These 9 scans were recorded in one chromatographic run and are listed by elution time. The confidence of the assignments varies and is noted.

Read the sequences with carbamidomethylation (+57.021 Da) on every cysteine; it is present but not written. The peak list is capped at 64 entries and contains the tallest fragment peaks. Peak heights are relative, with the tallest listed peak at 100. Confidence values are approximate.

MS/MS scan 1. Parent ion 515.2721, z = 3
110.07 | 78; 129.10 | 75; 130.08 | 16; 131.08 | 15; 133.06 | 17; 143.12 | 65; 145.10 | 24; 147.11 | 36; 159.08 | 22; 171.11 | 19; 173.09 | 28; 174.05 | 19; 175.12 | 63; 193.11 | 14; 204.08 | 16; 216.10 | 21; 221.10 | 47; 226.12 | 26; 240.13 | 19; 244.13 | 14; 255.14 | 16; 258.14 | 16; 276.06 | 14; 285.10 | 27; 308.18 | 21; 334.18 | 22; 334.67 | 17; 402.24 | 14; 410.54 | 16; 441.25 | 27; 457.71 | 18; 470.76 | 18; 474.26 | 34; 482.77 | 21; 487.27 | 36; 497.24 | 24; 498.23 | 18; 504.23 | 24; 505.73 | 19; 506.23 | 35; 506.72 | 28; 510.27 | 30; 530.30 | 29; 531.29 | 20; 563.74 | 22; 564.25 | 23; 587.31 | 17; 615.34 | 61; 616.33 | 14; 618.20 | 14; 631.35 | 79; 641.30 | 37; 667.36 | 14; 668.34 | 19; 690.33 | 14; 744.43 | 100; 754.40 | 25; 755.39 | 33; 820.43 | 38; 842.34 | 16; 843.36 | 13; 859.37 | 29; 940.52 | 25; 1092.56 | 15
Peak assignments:
  175.12 y1
  510.27 y4
  820.43 y7
  173.09 b2
  244.13 b3
  226.12 b3-H2O
  145.10 a2
  110.07 H immonium
Peptide candidates:
- TAAAHGSKPNVYATR: leaning, 75%
- something unlisted: doubtful, 25%
Measured neutral mass: 1542.794 Da

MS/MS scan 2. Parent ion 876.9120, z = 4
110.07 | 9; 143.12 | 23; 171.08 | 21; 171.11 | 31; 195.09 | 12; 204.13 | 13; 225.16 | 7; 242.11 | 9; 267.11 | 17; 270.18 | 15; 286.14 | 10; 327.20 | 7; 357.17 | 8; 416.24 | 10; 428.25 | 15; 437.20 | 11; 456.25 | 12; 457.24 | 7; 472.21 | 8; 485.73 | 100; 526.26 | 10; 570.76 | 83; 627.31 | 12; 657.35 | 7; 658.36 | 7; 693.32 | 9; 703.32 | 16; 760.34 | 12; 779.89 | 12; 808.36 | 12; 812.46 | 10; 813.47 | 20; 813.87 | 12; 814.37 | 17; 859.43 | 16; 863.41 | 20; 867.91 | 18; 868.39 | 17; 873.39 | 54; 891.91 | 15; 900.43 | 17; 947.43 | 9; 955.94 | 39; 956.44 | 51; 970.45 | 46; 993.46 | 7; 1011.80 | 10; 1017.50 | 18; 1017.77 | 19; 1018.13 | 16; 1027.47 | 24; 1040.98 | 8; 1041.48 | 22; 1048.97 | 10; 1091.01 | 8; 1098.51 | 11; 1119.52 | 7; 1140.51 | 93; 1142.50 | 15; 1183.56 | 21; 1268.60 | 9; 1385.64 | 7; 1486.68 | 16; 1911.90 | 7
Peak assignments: no assignments
Peptide candidates: no confident match
Measured neutral mass: 3503.619 Da

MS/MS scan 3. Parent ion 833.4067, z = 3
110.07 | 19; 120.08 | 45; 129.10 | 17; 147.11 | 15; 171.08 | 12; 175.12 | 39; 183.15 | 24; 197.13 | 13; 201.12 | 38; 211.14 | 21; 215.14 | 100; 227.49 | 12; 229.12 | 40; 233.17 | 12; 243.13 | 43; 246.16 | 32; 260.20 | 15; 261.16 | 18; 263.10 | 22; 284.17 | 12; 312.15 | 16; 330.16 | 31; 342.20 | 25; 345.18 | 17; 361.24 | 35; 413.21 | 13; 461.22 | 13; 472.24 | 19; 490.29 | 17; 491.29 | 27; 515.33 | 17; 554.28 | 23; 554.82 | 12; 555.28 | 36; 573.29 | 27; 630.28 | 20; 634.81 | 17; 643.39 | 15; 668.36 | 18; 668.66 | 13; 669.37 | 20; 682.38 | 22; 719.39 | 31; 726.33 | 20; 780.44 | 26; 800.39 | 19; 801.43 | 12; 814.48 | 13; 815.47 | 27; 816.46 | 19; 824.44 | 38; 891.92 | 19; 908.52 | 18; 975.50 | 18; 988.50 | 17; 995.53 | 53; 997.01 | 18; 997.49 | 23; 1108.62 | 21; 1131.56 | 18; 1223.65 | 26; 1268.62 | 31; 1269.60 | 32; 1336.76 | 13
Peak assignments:
  147.11 y1
  284.17 y2
  413.21 y3
  726.33 y6
  1131.56 y10
  1268.62 y11
  634.81 y11²⁺
  243.13 b2
  129.10 y1-H2O
  215.14 a2
  110.07 H immonium
  120.08 F immonium
Peptide candidates:
- ELFDPIIEDRHGGYKPTDEHK at M+2: leaning, 65%
- something unlisted: doubtful, 35%
Measured neutral mass: 2497.198 Da (M+2 peak)

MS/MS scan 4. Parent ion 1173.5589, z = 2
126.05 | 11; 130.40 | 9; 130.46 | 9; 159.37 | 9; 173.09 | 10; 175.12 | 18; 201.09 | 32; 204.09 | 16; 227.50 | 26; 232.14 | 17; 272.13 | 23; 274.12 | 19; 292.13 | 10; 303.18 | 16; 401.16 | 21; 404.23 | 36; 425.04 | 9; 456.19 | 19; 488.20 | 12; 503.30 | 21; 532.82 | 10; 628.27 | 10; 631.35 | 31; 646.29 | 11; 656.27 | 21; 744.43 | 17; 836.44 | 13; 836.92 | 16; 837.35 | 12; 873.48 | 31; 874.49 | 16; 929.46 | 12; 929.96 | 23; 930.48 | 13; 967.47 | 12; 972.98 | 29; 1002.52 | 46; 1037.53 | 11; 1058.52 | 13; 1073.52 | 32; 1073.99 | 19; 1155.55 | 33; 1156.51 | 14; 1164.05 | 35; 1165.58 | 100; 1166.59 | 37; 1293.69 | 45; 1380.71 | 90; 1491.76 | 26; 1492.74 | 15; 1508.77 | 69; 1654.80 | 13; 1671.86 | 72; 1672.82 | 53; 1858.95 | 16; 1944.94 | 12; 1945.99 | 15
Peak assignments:
  175.12 y1
  232.14 y2
  303.18 y3
  404.23 y4
  503.30 y5
  631.35 y6
  744.43 y7
  873.48 y8
  1002.52 y9
  1165.58 y10
  1293.69 y11
  1380.71 y12
  1508.77 y13
  1671.86 y14
  836.44 y14²⁺
  929.46 y15²⁺
  1944.94 y16
  972.98 y16²⁺
  201.09 b2
  272.13 b3
  401.16 b4
  488.20 b5
  837.35 b7
  1491.76 y13-NH3
  1654.80 y14-NH3
  656.27 b6-H2O
  173.09 a2
  1164.05 prec-H2O²⁺
  274.12 SW internal
  929.96 y15²⁺ M+1
Peptide candidates:
- AEAESWYQSKYEELQVTAGR at M+1: confident, 99%
PTMs: none | Measured neutral mass: 2345.103 Da (M+1 peak)

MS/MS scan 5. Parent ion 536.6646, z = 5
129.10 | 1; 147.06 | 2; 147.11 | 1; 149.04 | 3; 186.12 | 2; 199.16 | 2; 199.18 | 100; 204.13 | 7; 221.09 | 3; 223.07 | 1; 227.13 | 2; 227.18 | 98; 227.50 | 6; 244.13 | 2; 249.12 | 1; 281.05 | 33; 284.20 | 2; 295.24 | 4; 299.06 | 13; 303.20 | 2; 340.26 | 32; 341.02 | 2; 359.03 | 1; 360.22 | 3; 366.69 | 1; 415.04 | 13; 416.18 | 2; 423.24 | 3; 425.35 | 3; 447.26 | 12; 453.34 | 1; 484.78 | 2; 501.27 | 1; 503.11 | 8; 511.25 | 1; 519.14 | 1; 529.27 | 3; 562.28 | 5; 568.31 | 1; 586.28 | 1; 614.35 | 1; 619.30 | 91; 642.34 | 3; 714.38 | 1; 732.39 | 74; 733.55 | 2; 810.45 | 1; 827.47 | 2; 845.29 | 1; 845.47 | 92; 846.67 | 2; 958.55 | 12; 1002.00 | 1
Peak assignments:
  147.11 y1
  204.13 y2
  303.20 y3
  360.22 y4
  447.26 y5
  562.28 y6
  619.30 y7
  732.39 y8
  366.69 y8²⁺
  845.47 y9
  423.24 y9²⁺
  129.10 y1-H2O
  186.12 y2-H2O
  827.47 y9-H2O
  199.18 LI-CO internal
  227.18 LI internal
  284.20 LIG internal
Peptide candidates:
- MGTRDDEYDYLFKVVLIGDSGVGK at M+2: fairly confident, 90%
PTMs: none | Measured neutral mass: 2678.287 Da (M+2 peak)

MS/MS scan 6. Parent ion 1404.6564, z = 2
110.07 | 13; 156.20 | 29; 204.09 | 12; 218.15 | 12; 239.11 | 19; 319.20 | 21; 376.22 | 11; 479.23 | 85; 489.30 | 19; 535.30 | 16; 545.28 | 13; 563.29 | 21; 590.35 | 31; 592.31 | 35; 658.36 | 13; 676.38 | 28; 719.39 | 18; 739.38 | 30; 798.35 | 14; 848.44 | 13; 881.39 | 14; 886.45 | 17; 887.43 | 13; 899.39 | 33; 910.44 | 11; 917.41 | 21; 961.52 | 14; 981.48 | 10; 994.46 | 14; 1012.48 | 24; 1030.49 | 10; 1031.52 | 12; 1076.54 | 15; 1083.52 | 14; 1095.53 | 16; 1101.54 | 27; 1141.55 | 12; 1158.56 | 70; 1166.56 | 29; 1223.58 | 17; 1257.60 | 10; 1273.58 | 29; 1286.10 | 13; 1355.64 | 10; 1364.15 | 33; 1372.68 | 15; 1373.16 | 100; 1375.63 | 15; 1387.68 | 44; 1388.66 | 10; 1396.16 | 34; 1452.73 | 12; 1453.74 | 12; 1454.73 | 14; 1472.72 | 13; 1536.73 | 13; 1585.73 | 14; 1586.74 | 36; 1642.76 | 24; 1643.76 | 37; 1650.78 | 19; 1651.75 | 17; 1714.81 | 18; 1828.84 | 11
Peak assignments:
  218.15 y2
  319.20 y3
  479.23 y4
  592.31 y5
  739.38 y6
  886.45 y7
  1101.54 y9
  1158.56 y10
  1273.58 y11
  1585.73 y14
  1642.76 y15
  239.11 b2
  563.29 b6
  676.38 b7
  910.44 b9
  981.48 b10
  1095.53 b11
  1166.56 b12
  1223.58 b13
  1083.52 y9-H2O
  1141.55 y10-NH3
  545.28 b6-H2O
  658.36 b7-H2O
  1031.52 b11-CH4SO
  535.30 a6
  1396.16 prec-NH3²⁺
  110.07 H immonium
  1643.76 y15 M+1
Peptide candidates:
- HTGPGILSM[+15.9949]ANAGPNTN[+0.9840]GSQFFICTAK: fairly confident, 95%
PTMs: oxidation on M9 and deamidation on N17 | Error: -0.9 ppm | Measured neutral mass: 2807.298 Da

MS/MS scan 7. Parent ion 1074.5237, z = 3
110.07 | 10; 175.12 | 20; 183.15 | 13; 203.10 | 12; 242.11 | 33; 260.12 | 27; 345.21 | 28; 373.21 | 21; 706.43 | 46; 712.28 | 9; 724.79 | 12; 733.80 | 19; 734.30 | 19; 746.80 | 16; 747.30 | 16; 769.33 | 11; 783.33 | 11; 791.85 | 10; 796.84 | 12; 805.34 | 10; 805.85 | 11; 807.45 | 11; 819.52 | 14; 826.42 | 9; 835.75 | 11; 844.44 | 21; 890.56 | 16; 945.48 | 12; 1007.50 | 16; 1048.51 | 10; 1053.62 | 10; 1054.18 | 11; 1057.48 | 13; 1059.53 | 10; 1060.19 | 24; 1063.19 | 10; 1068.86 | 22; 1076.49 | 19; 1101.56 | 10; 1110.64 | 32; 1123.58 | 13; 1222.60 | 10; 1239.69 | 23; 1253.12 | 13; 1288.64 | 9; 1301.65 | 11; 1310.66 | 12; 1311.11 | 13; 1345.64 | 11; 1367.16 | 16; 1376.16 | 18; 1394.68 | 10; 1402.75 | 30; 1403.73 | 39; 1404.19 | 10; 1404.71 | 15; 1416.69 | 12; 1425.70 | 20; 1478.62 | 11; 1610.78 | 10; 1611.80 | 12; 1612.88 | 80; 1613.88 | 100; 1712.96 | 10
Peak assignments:
  175.12 y1
  706.43 y6
  819.52 y7
  890.56 y8
  1053.62 y9
  1110.64 y10
  1239.69 y11
  1402.75 y12
  1612.88 y14
  203.10 b2
  260.12 b3
  373.21 b4
  805.34 b16²⁺
  345.21 y6-NH3²⁺
  242.11 b3-H2O
  746.80 b15-H2O²⁺
  1068.86 prec-NH3³⁺
  110.07 H immonium
  747.30 b15-H2O²⁺ M+1
  805.85 b16²⁺ M+1
  1613.88 y14 M+1
Peptide candidates:
- TTGIVMDSGDGVTHTVPIYEGYALPHAILR and a calcium ion in place of two protons (+37.947 Da), position not fixed by the fragments: tentative, 40%
- something unlisted: tentative, 60%
Measured neutral mass: 3220.549 Da

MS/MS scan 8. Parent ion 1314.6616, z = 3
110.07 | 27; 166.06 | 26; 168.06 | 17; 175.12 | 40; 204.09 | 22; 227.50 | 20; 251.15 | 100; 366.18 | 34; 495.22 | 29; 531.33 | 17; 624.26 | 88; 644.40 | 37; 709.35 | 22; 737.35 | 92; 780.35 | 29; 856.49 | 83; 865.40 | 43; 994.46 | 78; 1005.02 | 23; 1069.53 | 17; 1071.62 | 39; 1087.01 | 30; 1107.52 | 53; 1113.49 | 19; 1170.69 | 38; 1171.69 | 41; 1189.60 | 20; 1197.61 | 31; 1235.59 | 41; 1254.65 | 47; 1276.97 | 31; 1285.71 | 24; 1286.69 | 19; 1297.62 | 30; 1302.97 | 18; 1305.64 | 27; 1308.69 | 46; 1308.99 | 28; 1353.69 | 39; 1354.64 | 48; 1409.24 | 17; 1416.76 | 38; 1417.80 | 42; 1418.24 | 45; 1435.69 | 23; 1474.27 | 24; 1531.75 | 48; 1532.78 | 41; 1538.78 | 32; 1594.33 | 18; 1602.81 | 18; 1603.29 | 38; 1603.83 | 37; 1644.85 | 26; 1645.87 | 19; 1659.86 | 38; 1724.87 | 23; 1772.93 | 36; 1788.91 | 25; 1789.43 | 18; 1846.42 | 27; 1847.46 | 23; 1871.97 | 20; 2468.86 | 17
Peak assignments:
  175.12 y1
  531.33 y5
  644.40 y6
  856.49 y8
  1071.62 y10
  1170.69 y11
  1285.71 y12
  1416.76 y13
  1644.85 y15
  1772.93 y16
  1871.97 y17
  1005.02 y18²⁺
  1197.61 y21²⁺
  1353.69 y24²⁺
  1474.27 y26²⁺
  1538.78 y27²⁺
  1602.81 y28²⁺
  251.15 b2
  366.18 b3
  495.22 b4
  624.26 b5
  737.35 b6
  865.40 b7
  994.46 b8
  1107.52 b9
  1235.59 b10
  1435.69 b24²⁺
  1409.24 y25-NH3²⁺
  1594.33 y28-NH3²⁺
  709.35 a6
  110.07 H immonium
  1171.69 y11 M+1
Peptide candidates:
- LHDEEIQELQAQIQEQHVQIDMDVSKPDLTAALR at M+1: fairly confident, 90%
PTMs: none | Measured neutral mass: 3940.963 Da (M+1 peak)

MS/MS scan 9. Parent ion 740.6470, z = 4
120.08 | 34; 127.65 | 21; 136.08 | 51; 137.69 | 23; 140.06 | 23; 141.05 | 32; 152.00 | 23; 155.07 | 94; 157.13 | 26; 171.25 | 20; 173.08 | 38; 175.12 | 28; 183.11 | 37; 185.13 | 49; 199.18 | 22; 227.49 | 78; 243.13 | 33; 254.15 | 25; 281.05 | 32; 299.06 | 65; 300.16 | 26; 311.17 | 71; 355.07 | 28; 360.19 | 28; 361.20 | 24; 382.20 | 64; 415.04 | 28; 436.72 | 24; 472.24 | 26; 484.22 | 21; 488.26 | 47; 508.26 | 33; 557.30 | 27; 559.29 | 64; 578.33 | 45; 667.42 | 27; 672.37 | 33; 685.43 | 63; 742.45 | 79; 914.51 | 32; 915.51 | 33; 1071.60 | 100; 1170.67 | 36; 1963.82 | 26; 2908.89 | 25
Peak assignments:
  175.12 y1
  488.26 y5
  559.29 y6
  672.37 y7
  914.51 y9
  183.11 b2
  254.15 b3
  311.17 b4
  382.20 b5
  578.33 b7
  360.19 PVY internal
  136.08 Y immonium
Peptide candidates:
- [+26.0157]-VGAGAPVYMAAVLEYLTAEILELAGNAAR: tentative, 40%
- something unlisted: tentative, 60%
Measured neutral mass: 2958.559 Da

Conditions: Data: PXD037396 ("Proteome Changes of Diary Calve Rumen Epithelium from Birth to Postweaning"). The sample derives from Bos taurus. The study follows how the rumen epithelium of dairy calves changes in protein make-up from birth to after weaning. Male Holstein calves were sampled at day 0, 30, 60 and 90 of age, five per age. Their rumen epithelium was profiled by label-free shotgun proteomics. Conditions of this sample: strain: Holstein; material: rumen epithelium. Proteins were subjected to digestion with trypsin. Recorded with HCD fragmentation (instrument: Q Exactive HF).